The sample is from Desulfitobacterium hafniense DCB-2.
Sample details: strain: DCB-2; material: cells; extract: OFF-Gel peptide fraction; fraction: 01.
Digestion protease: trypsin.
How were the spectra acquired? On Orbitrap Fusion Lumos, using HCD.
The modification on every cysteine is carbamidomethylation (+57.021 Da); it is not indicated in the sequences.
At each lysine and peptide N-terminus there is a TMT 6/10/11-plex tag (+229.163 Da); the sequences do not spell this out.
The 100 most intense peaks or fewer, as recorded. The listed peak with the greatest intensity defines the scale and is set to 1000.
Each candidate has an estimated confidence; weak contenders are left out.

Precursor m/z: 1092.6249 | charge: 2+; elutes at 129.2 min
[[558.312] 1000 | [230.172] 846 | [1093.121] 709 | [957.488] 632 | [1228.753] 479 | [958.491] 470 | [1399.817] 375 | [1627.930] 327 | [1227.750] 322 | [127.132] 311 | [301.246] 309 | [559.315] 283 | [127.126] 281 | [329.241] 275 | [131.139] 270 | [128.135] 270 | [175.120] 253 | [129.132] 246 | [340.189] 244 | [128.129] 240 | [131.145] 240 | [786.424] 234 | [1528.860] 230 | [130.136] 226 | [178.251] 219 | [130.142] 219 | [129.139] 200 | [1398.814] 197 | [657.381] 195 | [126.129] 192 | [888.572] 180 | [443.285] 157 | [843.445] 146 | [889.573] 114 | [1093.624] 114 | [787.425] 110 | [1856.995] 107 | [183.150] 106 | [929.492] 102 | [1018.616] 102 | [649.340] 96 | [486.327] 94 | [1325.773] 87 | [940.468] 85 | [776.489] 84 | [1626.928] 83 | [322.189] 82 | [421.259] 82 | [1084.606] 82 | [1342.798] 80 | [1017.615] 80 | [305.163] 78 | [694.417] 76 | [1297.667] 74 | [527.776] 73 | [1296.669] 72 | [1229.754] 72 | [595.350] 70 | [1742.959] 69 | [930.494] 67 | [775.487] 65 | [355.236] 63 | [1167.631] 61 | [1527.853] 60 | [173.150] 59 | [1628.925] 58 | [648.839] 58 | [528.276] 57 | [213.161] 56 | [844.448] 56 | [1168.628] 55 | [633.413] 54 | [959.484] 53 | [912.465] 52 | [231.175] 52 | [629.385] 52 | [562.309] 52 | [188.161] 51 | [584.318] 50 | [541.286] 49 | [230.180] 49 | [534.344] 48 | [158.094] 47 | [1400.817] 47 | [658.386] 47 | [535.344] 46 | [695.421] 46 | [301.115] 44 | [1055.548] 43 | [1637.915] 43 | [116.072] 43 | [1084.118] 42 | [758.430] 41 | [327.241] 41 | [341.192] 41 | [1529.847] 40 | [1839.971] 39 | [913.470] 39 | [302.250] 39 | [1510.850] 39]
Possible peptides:
  VNDVEGNPIEIAAVIVFR	secure
Modifications: only the fixed ones; Monoisotopic mass: 2183.2153 Da; Precursor mass error: +9.1 ppm; Intensity explained: 74%; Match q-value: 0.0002; Taxon: Desulfitobacterium hafniense; Residues the ladder does not order: P8-I9
Fragment assignments:
- y1, 175.120
- y2, 322.189
- y3, 421.259
- y4, 534.344
- y5, 633.413
- y7, 775.487
- y8, 888.572
- y9, 1017.615
- y11, 1227.750
- y13, 1398.814
- y14, 1527.853
- y15, 1626.928
- b1, 329.241
- b2, 443.285
- b3, 558.312
- b4, 657.381
- b5, 786.424
- b6, 843.445
- b7, 957.488
- b9, 1167.631
- b10, 1296.669
- y1-17, 158.094
- y2-17, 305.163
- b3-17, 541.286
- b7-17, 940.468
- a1, 301.246
- a4, 629.385
- a5, 758.430
- a7, 929.492
- internal VI, 213.161
- internal EGN, 301.115
- internal PIE, 340.189
- internal IAAV, 355.236
- internal PIEIAA, 595.350
- whole tag, 230.172
- reporter, 126.129
- reporter, 127.126
- reporter, 127.132
- reporter, 128.129
- reporter, 128.135
- reporter, 129.132
- reporter, 129.139
- reporter, 130.136
- reporter, 130.142
- reporter, 131.139
- reporter, 131.145
- whole tag 13C, 231.175
- a1 13C, 302.250
- internal PIE 13C, 341.192
- b3 13C, 559.315
- b4 13C, 658.386
- b5 13C, 787.425
- b6 13C, 844.448
- y8 13C, 889.573
- a7 13C, 930.494
- b7 13C, 958.491
- y9 13C, 1018.616
- b9 13C, 1168.628
- y11 13C, 1228.753
- y11 13C2, 1229.754
- b10 13C, 1297.667